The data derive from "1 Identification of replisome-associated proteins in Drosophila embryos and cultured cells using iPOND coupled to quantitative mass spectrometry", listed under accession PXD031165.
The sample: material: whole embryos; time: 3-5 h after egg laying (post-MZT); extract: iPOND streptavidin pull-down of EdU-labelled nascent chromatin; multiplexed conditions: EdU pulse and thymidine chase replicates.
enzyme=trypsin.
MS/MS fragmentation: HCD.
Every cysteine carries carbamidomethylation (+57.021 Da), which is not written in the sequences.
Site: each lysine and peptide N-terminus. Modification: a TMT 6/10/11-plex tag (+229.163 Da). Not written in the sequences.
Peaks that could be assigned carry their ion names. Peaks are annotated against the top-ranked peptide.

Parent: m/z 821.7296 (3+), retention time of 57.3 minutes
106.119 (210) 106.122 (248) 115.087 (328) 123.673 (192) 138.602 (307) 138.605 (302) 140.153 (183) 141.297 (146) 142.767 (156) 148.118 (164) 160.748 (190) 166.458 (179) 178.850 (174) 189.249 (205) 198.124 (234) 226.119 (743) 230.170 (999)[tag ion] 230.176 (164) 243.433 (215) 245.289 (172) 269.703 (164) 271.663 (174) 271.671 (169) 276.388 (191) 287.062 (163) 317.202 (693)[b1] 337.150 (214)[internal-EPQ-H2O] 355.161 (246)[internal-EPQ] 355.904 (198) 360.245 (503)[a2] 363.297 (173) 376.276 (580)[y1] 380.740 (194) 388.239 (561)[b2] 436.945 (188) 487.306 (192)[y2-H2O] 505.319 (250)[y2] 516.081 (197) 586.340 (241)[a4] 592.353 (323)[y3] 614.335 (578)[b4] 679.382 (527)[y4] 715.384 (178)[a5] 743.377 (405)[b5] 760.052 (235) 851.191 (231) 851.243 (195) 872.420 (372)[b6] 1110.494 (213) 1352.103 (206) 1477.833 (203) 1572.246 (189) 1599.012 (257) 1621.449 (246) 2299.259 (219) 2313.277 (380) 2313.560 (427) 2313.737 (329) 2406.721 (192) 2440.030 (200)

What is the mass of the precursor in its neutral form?
The expression (m/z − 1.00728) × 3 evaluates to 2462.167 Da.

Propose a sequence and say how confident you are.
#1 SAPEEENEPQEESVSSEK (99%)

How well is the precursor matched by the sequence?
The theoretical value, m/z 821.7307, yields a relative error of -1.3 ppm.

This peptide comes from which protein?
peptidylprolyl isomerase (Dmel\CG3511, Q960Q8), residues 12 to 29.

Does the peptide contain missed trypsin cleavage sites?
Missed cleavages: none.

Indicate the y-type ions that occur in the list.
y1, y2, y3 and y4.